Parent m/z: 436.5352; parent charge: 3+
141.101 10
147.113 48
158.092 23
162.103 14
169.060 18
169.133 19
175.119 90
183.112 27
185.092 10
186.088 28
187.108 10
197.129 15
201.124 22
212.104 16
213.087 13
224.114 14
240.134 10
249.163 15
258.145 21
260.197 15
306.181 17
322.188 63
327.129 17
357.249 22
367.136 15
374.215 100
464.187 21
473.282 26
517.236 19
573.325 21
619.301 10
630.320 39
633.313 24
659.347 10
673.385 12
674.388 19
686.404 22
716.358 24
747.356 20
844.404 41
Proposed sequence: PDNHPNC[+57.0215]VGAAR
Posterior probability: 99%
Mods: carbamidomethylation on C7 | Monoisotopic mass: 1306.5837 Da | Precursor mass error: +0.1 ppm | Cleavages seen: 8 of 11 | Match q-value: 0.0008 | Organism: Rattus norvegicus | Measured neutral mass: 1306.584 Da | Specificity: one end was not made by the enzyme | Order not fixed by the main ion series: P1-D2, G9-A11
Interpreted peaks: 175.119 [y1] | 374.215 [y4] | 473.282 [y5] | 633.313 [y6] | 747.356 [y7] | 844.404 [y8] | 213.087 [b2] | 327.129 [b3] | 464.187 [b4] | 158.092 [y1-NH3] | 185.092 [a2] | 367.136 [internal DNH]

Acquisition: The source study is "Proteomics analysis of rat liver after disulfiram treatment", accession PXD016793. organism=Rattus norvegicus. Sample conditions: strain: Sprague-Dawley; material: liver; treatment: disulfiram; dose: 100 mg/kg body weight; medium: standard diet; time: 12 weeks. The peptides come from proteins digested with trypsin. Setup: Q Exactive, HCD.